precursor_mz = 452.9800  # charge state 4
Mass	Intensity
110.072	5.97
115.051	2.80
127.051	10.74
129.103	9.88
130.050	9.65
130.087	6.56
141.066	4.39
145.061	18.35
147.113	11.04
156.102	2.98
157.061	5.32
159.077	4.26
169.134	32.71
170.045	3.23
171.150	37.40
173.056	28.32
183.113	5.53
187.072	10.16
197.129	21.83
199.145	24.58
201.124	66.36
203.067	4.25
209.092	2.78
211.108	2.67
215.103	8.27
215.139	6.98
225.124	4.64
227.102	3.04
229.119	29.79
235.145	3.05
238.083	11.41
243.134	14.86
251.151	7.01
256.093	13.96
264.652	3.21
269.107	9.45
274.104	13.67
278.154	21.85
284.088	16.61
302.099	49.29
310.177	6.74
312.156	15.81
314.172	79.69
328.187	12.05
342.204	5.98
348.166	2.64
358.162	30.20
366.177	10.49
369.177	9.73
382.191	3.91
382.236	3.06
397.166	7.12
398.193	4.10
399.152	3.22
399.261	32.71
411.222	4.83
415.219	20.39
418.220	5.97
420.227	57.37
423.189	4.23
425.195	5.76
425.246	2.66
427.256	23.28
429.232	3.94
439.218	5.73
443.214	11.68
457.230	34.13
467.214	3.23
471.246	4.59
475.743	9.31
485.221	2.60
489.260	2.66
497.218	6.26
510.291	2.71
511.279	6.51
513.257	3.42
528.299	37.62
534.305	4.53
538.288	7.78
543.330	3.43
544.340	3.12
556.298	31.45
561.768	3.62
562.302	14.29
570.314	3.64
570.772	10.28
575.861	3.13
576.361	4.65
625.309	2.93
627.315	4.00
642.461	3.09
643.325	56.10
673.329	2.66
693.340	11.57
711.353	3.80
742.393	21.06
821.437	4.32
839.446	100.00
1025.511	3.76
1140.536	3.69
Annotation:
mz,ion
147.113,y1
278.154,y2
528.299,y4
264.652,y4++
643.325,y5
742.393,y6
839.446,y7
420.227,y7++
1025.511,y9
513.257,y9++
1140.536,y10
570.772,y10++
627.315,y11++
199.145,b2
314.172,b3
427.256,b4
556.298,b5
129.103,y1-H2O
130.087,y1-NH3
625.309,y5-H2O
821.437,y7-H2O
411.222,y7-H2O++
475.743,y8-H2O++
561.768,y10-H2O++
538.288,b5-H2O
171.150,a2
399.261,a4
145.061,internal N[+0.9840]G-CO
159.077,internal GE-CO
169.134,internal PV-CO
173.056,internal N[+0.9840]G
187.072,internal GE
197.129,internal PV
201.124,internal DI-CO
209.092,internal EP-H2O
215.103,internal VD
215.139,internal IE-CO
225.124,internal IE-H2O
227.102,internal EP
229.119,internal DI
243.134,internal IE
251.151,internal LH
269.107,internal HM
284.088,internal N[+0.9840]GE-H2O
302.099,internal N[+0.9840]GE
312.156,internal PVD
328.187,internal VDI
358.162,internal DIE
366.177,internal DLH
382.191,internal LHM
399.152,internal N[+0.9840]GEP
457.230,internal VDIE
471.246,internal DIEL
497.218,internal DLHM
562.302,internal PVDLH
693.340,internal PVDLHM
110.072,imm. H
Rank 1: VVDIELN[+0.9840]GEPVDLHMK 0.90
Modifications: deamidation on N7
Calculated mass: 1807.9026 Da
Share of listed intensity explained: 82%
Backbone bonds with an ion: 12 of 15
Species: Homo sapiens
Residues the ladder does not order: G8-E9, L13-H14

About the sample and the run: The specimen is from Homo sapiens. Proteolysis was carried out with trypsin. Dissociation method: HCD.